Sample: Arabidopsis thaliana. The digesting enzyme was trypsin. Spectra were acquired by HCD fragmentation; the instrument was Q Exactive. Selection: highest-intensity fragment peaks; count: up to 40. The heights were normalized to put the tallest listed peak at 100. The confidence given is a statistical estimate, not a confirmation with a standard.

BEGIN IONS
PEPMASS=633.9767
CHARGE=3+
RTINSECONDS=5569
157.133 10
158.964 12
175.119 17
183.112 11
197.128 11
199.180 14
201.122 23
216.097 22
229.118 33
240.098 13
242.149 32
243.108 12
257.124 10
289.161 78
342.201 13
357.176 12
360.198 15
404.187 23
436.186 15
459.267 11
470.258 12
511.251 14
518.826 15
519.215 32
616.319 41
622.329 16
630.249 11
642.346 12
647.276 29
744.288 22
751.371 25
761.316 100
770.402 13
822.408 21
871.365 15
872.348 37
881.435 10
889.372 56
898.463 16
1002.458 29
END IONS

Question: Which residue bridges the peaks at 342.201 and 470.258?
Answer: The residue mass of glutamine (Q) is 128.059, which matches the gap of 128.057.

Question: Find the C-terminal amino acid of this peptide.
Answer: Arginine [R].

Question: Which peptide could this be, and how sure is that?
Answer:
1) IDLQTAQQLQNQDDNR | near certain

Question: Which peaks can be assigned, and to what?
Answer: y6 = 761.316, y2 = 289.161, y7 = 889.372, y7-NH3 = 872.348, b2 = 229.118, y4 = 519.215, LQ internal = 242.149, y8 = 1002.458, y5 = 647.276, a2 = 201.122, y3 = 404.187, y6-NH3 = 744.288, y1 = 175.119, b8 = 898.463, y7-H2O = 871.365, y7-H2O²⁺ = 436.186, b3 = 342.201, b7 = 770.402, QN internal = 243.108, b6 = 642.346, DLQ internal = 357.176, b4 = 470.258, y5-NH3 = 630.249, b8-NH3 = 881.435, QQ internal = 257.124
Likely co-fragmented peptide: LADM(+15.99)AEYVGQR, 2+, precursor 634.80. Ions: y3 = 360.198, y4 = 459.267, y5 = 622.329, y6 = 751.371, y7 = 822.408